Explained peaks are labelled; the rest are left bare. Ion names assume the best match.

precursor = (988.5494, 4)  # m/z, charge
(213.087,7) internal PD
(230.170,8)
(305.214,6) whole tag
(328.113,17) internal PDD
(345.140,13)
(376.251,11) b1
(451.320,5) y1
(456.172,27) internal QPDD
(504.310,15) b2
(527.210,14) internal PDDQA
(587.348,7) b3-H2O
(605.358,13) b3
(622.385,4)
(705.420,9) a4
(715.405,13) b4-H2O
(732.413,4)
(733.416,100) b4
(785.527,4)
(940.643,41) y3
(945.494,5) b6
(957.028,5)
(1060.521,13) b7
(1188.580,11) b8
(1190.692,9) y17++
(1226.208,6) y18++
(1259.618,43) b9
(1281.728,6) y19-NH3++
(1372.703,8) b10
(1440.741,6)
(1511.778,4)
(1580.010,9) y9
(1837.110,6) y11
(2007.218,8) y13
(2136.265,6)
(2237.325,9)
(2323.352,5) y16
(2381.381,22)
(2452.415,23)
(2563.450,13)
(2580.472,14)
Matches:
  (+304.21)-AQTQPDDQAIQAGSTQGLQEGVLVRDGK(+304.21)K(+304.21) (confident)
Modified residues: a TMTpro tag on the N-terminus, a TMTpro tag on K28 and a TMTpro tag on K29 | Molecular formula: C150[13C]21H287N43[15N]6O56 | Theoretical neutral mass: 3950.1643 Da | Mass error: +1.1 ppm | Matched intensity: 75% | Bonds covered: 17 of 28 | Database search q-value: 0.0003 | Organism: Mus musculus

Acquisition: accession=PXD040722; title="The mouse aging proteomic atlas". This sample is of Mus musculus origin. Cleaved with trypsin. The instrument was Orbitrap Fusion Lumos.